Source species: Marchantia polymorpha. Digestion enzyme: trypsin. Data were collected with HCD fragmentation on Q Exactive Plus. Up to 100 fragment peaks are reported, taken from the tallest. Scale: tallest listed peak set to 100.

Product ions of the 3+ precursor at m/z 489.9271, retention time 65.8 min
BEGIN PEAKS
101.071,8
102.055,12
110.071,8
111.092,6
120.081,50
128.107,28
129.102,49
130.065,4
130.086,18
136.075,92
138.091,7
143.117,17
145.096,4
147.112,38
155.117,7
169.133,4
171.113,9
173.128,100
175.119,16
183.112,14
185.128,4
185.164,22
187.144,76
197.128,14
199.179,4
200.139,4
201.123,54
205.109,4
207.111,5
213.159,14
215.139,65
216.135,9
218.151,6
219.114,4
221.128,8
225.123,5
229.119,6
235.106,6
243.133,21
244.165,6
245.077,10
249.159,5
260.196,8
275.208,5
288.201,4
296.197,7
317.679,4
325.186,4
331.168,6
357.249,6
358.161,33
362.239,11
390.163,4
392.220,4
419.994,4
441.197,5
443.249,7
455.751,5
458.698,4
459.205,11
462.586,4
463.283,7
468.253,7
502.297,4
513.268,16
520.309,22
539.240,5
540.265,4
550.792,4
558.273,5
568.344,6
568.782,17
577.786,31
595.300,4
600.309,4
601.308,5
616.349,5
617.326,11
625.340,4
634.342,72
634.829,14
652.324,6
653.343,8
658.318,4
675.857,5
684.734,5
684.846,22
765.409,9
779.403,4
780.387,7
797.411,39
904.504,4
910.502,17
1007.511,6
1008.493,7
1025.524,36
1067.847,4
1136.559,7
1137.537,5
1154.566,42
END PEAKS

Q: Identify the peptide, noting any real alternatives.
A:
* VTLEDLYNGTSKK (0.99)

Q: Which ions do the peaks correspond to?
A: 102.055 = imm E, 129.102 = y1-H2O, 130.086 = y1-NH3, 136.075 = imm Y, 147.112 = y1, 173.128 = a2, 183.112 = b2-H2O, 187.144 = internal-TL-CO, 197.128 = internal-TL-H2O, 201.123 = b2, 215.139 = internal-TL, 216.135 = internal-SK, 225.123 = internal-LE-H2O, 229.119 = internal-DL, 243.133 = internal-LE, 245.077 = internal-ED, 275.208 = y2, 296.197 = b3-H2O, 317.679 = y6 2+, 358.161 = internal-LED, 362.239 = y3, 443.249 = b4, 455.751 = y8 2+, 459.205 = internal-TLED, 463.283 = y4, 502.297 = y5-H2O, 513.268 = y9 2+, 520.309 = y5, 540.265 = b5-H2O, 558.273 = b5, 568.782 = y10-H2O 2+, 577.786 = y10 2+, 616.349 = y6-H2O, 617.326 = y6-NH3, 634.342 = y6, 652.324 = b12-H2O 2+, 653.343 = b6-H2O, 675.857 = y12-H2O 2+, 684.846 = y12 2+, 779.403 = y7-H2O, 780.387 = y7-NH3, 797.411 = y7, 910.502 = y8, 1007.511 = y9-H2O, 1008.493 = y9-NH3, 1025.524 = y9, 1136.559 = y10-H2O, 1137.537 = y10-NH3, 1154.566 = y10

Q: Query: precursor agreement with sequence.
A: The deviation from the calculated m/z of 489.9278 is -1.5 ppm.

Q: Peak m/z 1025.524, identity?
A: That's y9 at m/z 1025.524, in other words the last 9 residues (DLYNGTSKK), charge 1+.

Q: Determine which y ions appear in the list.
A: y1, y2, y3, y4, y5, y6, y7, y8, y9, y10 and y12.

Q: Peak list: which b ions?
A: b2, b4 and b5.